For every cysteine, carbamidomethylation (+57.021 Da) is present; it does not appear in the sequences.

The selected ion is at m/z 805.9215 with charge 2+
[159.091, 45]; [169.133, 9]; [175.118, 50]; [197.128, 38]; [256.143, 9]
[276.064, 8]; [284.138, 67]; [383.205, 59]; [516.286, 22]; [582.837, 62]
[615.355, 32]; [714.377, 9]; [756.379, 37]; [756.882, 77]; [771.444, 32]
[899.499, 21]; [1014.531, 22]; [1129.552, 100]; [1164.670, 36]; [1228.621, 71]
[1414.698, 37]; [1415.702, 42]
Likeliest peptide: VPWVDDQGVVQVNR (confident)
Formula: C71H111N21O22 | Mass error: +4.5 ppm | Matched intensity: 78% | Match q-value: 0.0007 | Measured neutral mass: 1609.828 Da | Order not shown by the fragments: G8-V9, Q11-N13
Fragment assignments: 159.091 = imm. W, 169.133 = a2, 175.118 = y1, 197.128 = b2, 256.143 = PW-CO internal, 284.138 = PW internal, 383.205 = b3, 516.286 = y4, 615.355 = y5, 756.379 = y13++, 771.444 = y7, 899.499 = y8, 1014.531 = y9, 1129.552 = y10, 1228.621 = y11, 1414.698 = y12, 1415.702 = y12 iso1

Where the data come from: Protein digestion was performed with trypsin. The instrument in this experiment was Q Exactive.